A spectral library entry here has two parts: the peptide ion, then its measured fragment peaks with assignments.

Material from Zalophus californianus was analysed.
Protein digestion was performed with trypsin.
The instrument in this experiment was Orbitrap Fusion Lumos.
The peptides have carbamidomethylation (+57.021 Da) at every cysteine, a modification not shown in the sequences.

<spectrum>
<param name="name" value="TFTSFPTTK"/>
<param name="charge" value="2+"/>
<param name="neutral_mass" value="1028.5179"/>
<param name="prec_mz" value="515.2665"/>
<data>
<ion mz="101.071" intensity="5"/>
<ion mz="113.071" intensity="2"/>
<ion mz="120.081" intensity="20" ion="F immonium"/>
<ion mz="129.103" intensity="4" ion="y1-H2O"/>
<ion mz="130.087" intensity="2" ion="y1-NH3"/>
<ion mz="136.076" intensity="21"/>
<ion mz="138.056" intensity="4"/>
<ion mz="141.066" intensity="3"/>
<ion mz="147.113" intensity="4" ion="y1"/>
<ion mz="158.095" intensity="2"/>
<ion mz="159.092" intensity="4"/>
<ion mz="175.120" intensity="5"/>
<ion mz="176.108" intensity="6"/>
<ion mz="177.070" intensity="6"/>
<ion mz="177.103" intensity="4"/>
<ion mz="181.098" intensity="2" ion="int PT-H2O"/>
<ion mz="187.145" intensity="3"/>
<ion mz="199.109" intensity="3" ion="int PT"/>
<ion mz="203.119" intensity="2"/>
<ion mz="205.065" intensity="16"/>
<ion mz="215.115" intensity="2"/>
<ion mz="221.130" intensity="100" ion="a2"/>
<ion mz="230.151" intensity="3" ion="y2-H2O"/>
<ion mz="231.078" intensity="4"/>
<ion mz="232.142" intensity="4"/>
<ion mz="235.146" intensity="3"/>
<ion mz="248.162" intensity="9" ion="y2"/>
<ion mz="249.125" intensity="15" ion="b2"/>
<ion mz="259.073" intensity="2"/>
<ion mz="264.136" intensity="2"/>
<ion mz="276.100" intensity="5"/>
<ion mz="276.136" intensity="7"/>
<ion mz="282.147" intensity="5"/>
<ion mz="304.131" intensity="10"/>
<ion mz="318.148" intensity="4"/>
<ion mz="340.134" intensity="5"/>
<ion mz="349.210" intensity="3" ion="y3"/>
<ion mz="359.194" intensity="3"/>
<ion mz="368.130" intensity="21"/>
<ion mz="401.192" intensity="3"/>
<ion mz="418.220" intensity="2"/>
<ion mz="428.253" intensity="8" ion="y4-H2O"/>
<ion mz="446.263" intensity="47" ion="y4"/>
<ion mz="455.739" intensity="3" ion="y8-H2O^2"/>
<ion mz="475.244" intensity="12"/>
<ion mz="482.739" intensity="4"/>
<ion mz="545.251" intensity="2"/>
<ion mz="562.276" intensity="46"/>
<ion mz="575.322" intensity="2" ion="y5-H2O"/>
<ion mz="578.272" intensity="3"/>
<ion mz="593.332" intensity="12" ion="y5"/>
<ion mz="643.334" intensity="2"/>
<ion mz="644.331" intensity="2"/>
<ion mz="661.344" intensity="40"/>
<ion mz="680.365" intensity="15" ion="y6"/>
<ion mz="763.400" intensity="4" ion="y7-H2O"/>
<ion mz="781.413" intensity="43" ion="y7"/>
<ion mz="791.396" intensity="4"/>
<ion mz="810.445" intensity="2"/>
<ion mz="814.447" intensity="2"/>
<ion mz="824.408" intensity="12"/>
<ion mz="881.430" intensity="12"/>
<ion mz="891.414" intensity="13"/>
<ion mz="928.483" intensity="2" ion="y8"/>
</data>
</spectrum>
Estimated probability: 99%

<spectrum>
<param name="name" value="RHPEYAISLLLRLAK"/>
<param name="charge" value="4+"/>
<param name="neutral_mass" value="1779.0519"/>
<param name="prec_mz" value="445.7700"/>
<data>
<ion mz="110.072" intensity="13" ion="H immonium"/>
<ion mz="120.081" intensity="12"/>
<ion mz="129.103" intensity="9" ion="y1-H2O"/>
<ion mz="130.066" intensity="6"/>
<ion mz="130.087" intensity="7" ion="y1-NH3"/>
<ion mz="131.082" intensity="6"/>
<ion mz="133.043" intensity="11"/>
<ion mz="136.076" intensity="25" ion="Y immonium"/>
<ion mz="139.098" intensity="10"/>
<ion mz="147.113" intensity="8" ion="y1"/>
<ion mz="149.045" intensity="8"/>
<ion mz="155.118" intensity="4"/>
<ion mz="157.134" intensity="6"/>
<ion mz="159.077" intensity="4"/>
<ion mz="159.092" intensity="4"/>
<ion mz="166.054" intensity="5"/>
<ion mz="167.056" intensity="7"/>
<ion mz="173.129" intensity="13"/>
<ion mz="175.120" intensity="10"/>
<ion mz="183.114" intensity="10"/>
<ion mz="199.108" intensity="14"/>
<ion mz="201.125" intensity="7" ion="y2-NH3"/>
<ion mz="207.114" intensity="4"/>
<ion mz="225.044" intensity="4"/>
<ion mz="227.104" intensity="6"/>
<ion mz="229.101" intensity="11"/>
<ion mz="235.111" intensity="5"/>
<ion mz="246.128" intensity="100"/>
<ion mz="246.639" intensity="13"/>
<ion mz="257.097" intensity="5"/>
<ion mz="260.636" intensity="11" ion="b4^2"/>
<ion mz="263.107" intensity="26"/>
<ion mz="266.174" intensity="7" ion="a2"/>
<ion mz="269.140" intensity="10"/>
<ion mz="274.123" intensity="26"/>
<ion mz="277.143" intensity="5" ion="b2-NH3"/>
<ion mz="294.169" intensity="26" ion="b2"/>
<ion mz="297.134" intensity="5"/>
<ion mz="328.171" intensity="4"/>
<ion mz="331.145" intensity="15"/>
<ion mz="341.020" intensity="9"/>
<ion mz="342.168" intensity="16" ion="b5^2"/>
<ion mz="358.151" intensity="4"/>
<ion mz="359.030" intensity="57"/>
<ion mz="377.686" intensity="16" ion="b6^2"/>
<ion mz="390.169" intensity="5" ion="int PEY"/>
<ion mz="428.163" intensity="7"/>
<ion mz="468.739" intensity="5" ion="b8-H2O^2"/>
<ion mz="487.336" intensity="5" ion="y4"/>
<ion mz="520.266" intensity="14" ion="b4"/>
<ion mz="583.398" intensity="6" ion="y5-NH3"/>
<ion mz="585.418" intensity="4"/>
<ion mz="593.341" intensity="7"/>
<ion mz="600.422" intensity="19" ion="y5"/>
<ion mz="683.330" intensity="6" ion="b5"/>
<ion mz="696.481" intensity="6" ion="y6-NH3"/>
<ion mz="713.505" intensity="24" ion="y6"/>
<ion mz="726.365" intensity="4" ion="a6"/>
<ion mz="754.365" intensity="15" ion="b6"/>
<ion mz="767.517" intensity="4"/>
<ion mz="785.531" intensity="4"/>
<ion mz="826.589" intensity="8" ion="y7"/>
<ion mz="913.622" intensity="20" ion="y8"/>
<ion mz="1026.701" intensity="5" ion="y9"/>
</data>
</spectrum>
Estimated probability: 99%

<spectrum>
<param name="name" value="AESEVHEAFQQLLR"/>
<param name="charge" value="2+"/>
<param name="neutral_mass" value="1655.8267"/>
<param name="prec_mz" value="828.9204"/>
<data>
<ion mz="102.055" intensity="4" ion="E immonium"/>
<ion mz="110.072" intensity="47" ion="H immonium"/>
<ion mz="155.082" intensity="4"/>
<ion mz="166.062" intensity="4"/>
<ion mz="173.093" intensity="20" ion="a2"/>
<ion mz="175.120" intensity="31" ion="y1"/>
<ion mz="189.088" intensity="5" ion="int ES-CO"/>
<ion mz="199.072" intensity="9" ion="int ES-H2O"/>
<ion mz="201.088" intensity="39" ion="b2"/>
<ion mz="209.141" intensity="4" ion="int VH-CO"/>
<ion mz="217.083" intensity="22" ion="int ES"/>
<ion mz="220.109" intensity="4"/>
<ion mz="237.136" intensity="12" ion="int VH"/>
<ion mz="239.115" intensity="9" ion="int HE-CO"/>
<ion mz="249.100" intensity="6" ion="int HE-H2O"/>
<ion mz="257.126" intensity="4" ion="int QQ"/>
<ion mz="267.110" intensity="21" ion="int HE"/>
<ion mz="270.110" intensity="17" ion="b3-H2O"/>
<ion mz="271.178" intensity="5" ion="y2-NH3"/>
<ion mz="276.136" intensity="4" ion="int FQ"/>
<ion mz="288.120" intensity="20" ion="b3"/>
<ion mz="288.204" intensity="8" ion="y2"/>
<ion mz="316.152" intensity="7" ion="int SEV"/>
<ion mz="320.136" intensity="6" ion="int HEA-H2O"/>
<ion mz="328.116" intensity="5"/>
<ion mz="338.147" intensity="6" ion="int HEA"/>
<ion mz="366.179" intensity="9" ion="int EVH"/>
<ion mz="371.159" intensity="6"/>
<ion mz="389.169" intensity="6" ion="a4"/>
<ion mz="399.153" intensity="23" ion="b4-H2O"/>
<ion mz="401.289" intensity="7" ion="y3"/>
<ion mz="417.164" intensity="17" ion="b4"/>
<ion mz="453.209" intensity="5" ion="int SEVH"/>
<ion mz="488.237" intensity="4" ion="a5"/>
<ion mz="498.221" intensity="4" ion="b5-H2O"/>
<ion mz="516.233" intensity="4" ion="b5"/>
<ion mz="529.348" intensity="10" ion="y4"/>
<ion mz="553.299" intensity="5"/>
<ion mz="571.312" intensity="28" ion="y9^2"/>
<ion mz="582.255" intensity="5"/>
<ion mz="620.847" intensity="4" ion="y10^2"/>
<ion mz="625.297" intensity="10" ion="a6"/>
<ion mz="653.292" intensity="17" ion="b6"/>
<ion mz="657.407" intensity="16" ion="y5"/>
<ion mz="728.884" intensity="5" ion="y12^2"/>
<ion mz="729.385" intensity="5" ion="y12^2 13C"/>
<ion mz="741.334" intensity="4"/>
<ion mz="754.337" intensity="4" ion="a7"/>
<ion mz="782.334" intensity="13" ion="b7"/>
<ion mz="804.476" intensity="33" ion="y6"/>
<ion mz="811.457" intensity="8"/>
<ion mz="812.444" intensity="7"/>
<ion mz="853.371" intensity="7" ion="b8"/>
<ion mz="854.402" intensity="8"/>
<ion mz="858.487" intensity="4" ion="y7-NH3"/>
<ion mz="875.513" intensity="90" ion="y7"/>
<ion mz="967.504" intensity="4"/>
<ion mz="986.542" intensity="9" ion="y8-H2O"/>
<ion mz="1004.556" intensity="100" ion="y8"/>
<ion mz="1124.591" intensity="7" ion="y9-NH3"/>
<ion mz="1141.615" intensity="92" ion="y9"/>
<ion mz="1240.682" intensity="18" ion="y10"/>
<ion mz="1369.703" intensity="4"/>
<ion mz="1456.752" intensity="8" ion="y12"/>
</data>
</spectrum>
Estimated probability: 99%

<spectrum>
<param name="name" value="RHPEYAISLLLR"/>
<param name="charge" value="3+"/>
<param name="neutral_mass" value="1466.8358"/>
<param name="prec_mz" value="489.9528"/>
<data>
<ion mz="110.072" intensity="5" ion="H immonium"/>
<ion mz="112.087" intensity="2" ion="R-NH3 immonium"/>
<ion mz="120.081" intensity="3"/>
<ion mz="136.076" intensity="31" ion="Y immonium"/>
<ion mz="139.098" intensity="7"/>
<ion mz="156.114" intensity="2"/>
<ion mz="157.109" intensity="2" ion="y1-H2O"/>
<ion mz="157.134" intensity="3"/>
<ion mz="158.093" intensity="3" ion="y1-NH3"/>
<ion mz="173.129" intensity="9" ion="int IS-CO"/>
<ion mz="175.120" intensity="23" ion="y1"/>
<ion mz="199.109" intensity="7" ion="int PE-CO"/>
<ion mz="199.182" intensity="5" ion="int LL-CO"/>
<ion mz="201.124" intensity="8" ion="int IS"/>
<ion mz="207.114" intensity="2"/>
<ion mz="214.120" intensity="2"/>
<ion mz="227.104" intensity="10" ion="int PE"/>
<ion mz="227.177" intensity="4" ion="int LL"/>
<ion mz="235.116" intensity="2"/>
<ion mz="246.639" intensity="19"/>
<ion mz="249.148" intensity="2"/>
<ion mz="260.636" intensity="25" ion="b4^2"/>
<ion mz="263.141" intensity="8"/>
<ion mz="266.174" intensity="5" ion="a2"/>
<ion mz="271.178" intensity="10" ion="y2-NH3"/>
<ion mz="277.143" intensity="5" ion="b2-NH3"/>
<ion mz="288.205" intensity="8" ion="y2"/>
<ion mz="294.169" intensity="31" ion="b2"/>
<ion mz="296.199" intensity="2" ion="int ISL-H2O"/>
<ion mz="314.209" intensity="8" ion="int ISL"/>
<ion mz="327.204" intensity="2"/>
<ion mz="328.171" intensity="16"/>
<ion mz="342.169" intensity="27" ion="b5^2"/>
<ion mz="345.226" intensity="2"/>
<ion mz="363.691" intensity="3"/>
<ion mz="377.687" intensity="13" ion="b6^2"/>
<ion mz="384.263" intensity="5" ion="y3-NH3"/>
<ion mz="390.169" intensity="7" ion="int PEY"/>
<ion mz="391.217" intensity="2" ion="b3"/>
<ion mz="401.289" intensity="22" ion="y3"/>
<ion mz="460.254" intensity="2"/>
<ion mz="461.204" intensity="3" ion="int PEYA"/>
<ion mz="468.740" intensity="3" ion="b8-H2O^2"/>
<ion mz="472.257" intensity="2"/>
<ion mz="492.270" intensity="5" ion="a4"/>
<ion mz="514.374" intensity="20" ion="y4"/>
<ion mz="520.266" intensity="42" ion="b4"/>
<ion mz="559.322" intensity="2"/>
<ion mz="583.396" intensity="2" ion="y5-H2O"/>
<ion mz="584.384" intensity="2" ion="y5-NH3"/>
<ion mz="601.406" intensity="100" ion="y5"/>
<ion mz="655.334" intensity="8" ion="a5"/>
<ion mz="683.329" intensity="26" ion="b5"/>
<ion mz="696.477" intensity="2" ion="y6-H2O"/>
<ion mz="714.490" intensity="35" ion="y6"/>
<ion mz="726.371" intensity="26" ion="a6"/>
<ion mz="754.366" intensity="50" ion="b6"/>
<ion mz="785.527" intensity="20" ion="y7"/>
<ion mz="839.455" intensity="5" ion="a7"/>
<ion mz="867.450" intensity="4" ion="b7"/>
<ion mz="936.470" intensity="3" ion="b8-H2O"/>
<ion mz="948.592" intensity="14" ion="y8"/>
<ion mz="954.479" intensity="2" ion="b8"/>
<ion mz="1077.631" intensity="3" ion="y9"/>
</data>
</spectrum>
Estimated probability: 99%